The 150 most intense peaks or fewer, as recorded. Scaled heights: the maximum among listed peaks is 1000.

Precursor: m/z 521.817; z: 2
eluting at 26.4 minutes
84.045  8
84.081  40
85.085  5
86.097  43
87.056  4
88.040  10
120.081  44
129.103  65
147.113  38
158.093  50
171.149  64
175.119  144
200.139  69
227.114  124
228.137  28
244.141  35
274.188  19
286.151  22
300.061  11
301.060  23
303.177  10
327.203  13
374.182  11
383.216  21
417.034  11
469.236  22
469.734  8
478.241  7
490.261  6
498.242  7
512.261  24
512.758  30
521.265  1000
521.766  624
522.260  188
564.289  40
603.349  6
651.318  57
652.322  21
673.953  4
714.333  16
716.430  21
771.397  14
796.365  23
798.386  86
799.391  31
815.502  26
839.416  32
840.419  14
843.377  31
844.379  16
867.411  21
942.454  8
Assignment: NLVLQEAKK
Probability correct: 98%
Mods: none
Chemical formula: C46H83N13O14
Monoisotopic mass: 1041.6182 Da
From protein: Zinc finger, C3H1-type containing (Zfc3h1, B2RT41)
Location: 852-860
Species: Mus musculus
Precursor neutral mass: 1041.619 Da
Order not fixed by the main ion series: N1-L2, Q5-K8
Peak assignments: 84.045 (Imm-E-H2O), 84.081 (Imm-K-NH3), 85.085 (Imm-K-NH3+i), 86.097 (Imm-L/I), 87.056 (a1), 129.103 (y1-H2O), 147.113 (y1), 200.139 (a2), 228.137 (b2), 327.203 (b3), 603.349 (y5), 716.430 (y6), 815.502 (y7)
Likely co-fragmented peptide: SRFSGGFGAR (2+), giving 175.119 (y1), 244.141 (b2), 303.177 (y3), 478.241 (b4), 564.289 (y6), 651.318 (y7), 798.386 (y8), 867.411 (b9)

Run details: Source species: Mus musculus. Digestion of the proteins employed trypsin. Setup: Q Exactive HF-X, HCD.